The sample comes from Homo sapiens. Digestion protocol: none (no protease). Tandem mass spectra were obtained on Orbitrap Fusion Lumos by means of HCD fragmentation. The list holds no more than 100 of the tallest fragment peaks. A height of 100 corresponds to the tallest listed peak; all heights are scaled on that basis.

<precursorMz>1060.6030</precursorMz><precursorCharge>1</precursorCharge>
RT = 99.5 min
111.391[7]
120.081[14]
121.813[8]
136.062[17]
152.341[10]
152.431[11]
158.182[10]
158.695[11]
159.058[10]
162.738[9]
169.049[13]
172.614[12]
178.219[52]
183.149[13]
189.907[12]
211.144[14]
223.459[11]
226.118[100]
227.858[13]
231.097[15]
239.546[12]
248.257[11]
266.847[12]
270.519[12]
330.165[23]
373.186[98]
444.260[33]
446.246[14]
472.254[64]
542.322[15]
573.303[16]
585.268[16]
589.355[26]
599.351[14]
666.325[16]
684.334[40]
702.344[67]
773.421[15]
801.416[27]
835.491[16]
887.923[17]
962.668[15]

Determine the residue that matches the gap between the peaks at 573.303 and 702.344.
The spacing comes out at 129.041. That corresponds to glutamate (E), residue mass 129.043.

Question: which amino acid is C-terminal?
It is lysine (K).

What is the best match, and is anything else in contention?
1. PQFVTEVIK - 0.99

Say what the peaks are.
589.355 y5; 835.491 y7; 226.118 b2; 373.186 b3; 472.254 b4; 573.303 b5; 702.344 b6; 801.416 b7; 684.334 b6-H2O; 444.260 a4; 773.421 a7; 231.097 int. TE; 330.165 int. VTE; 120.081 imm F

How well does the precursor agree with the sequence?
Theoretical m/z 1060.6037; mass error -0.7 ppm.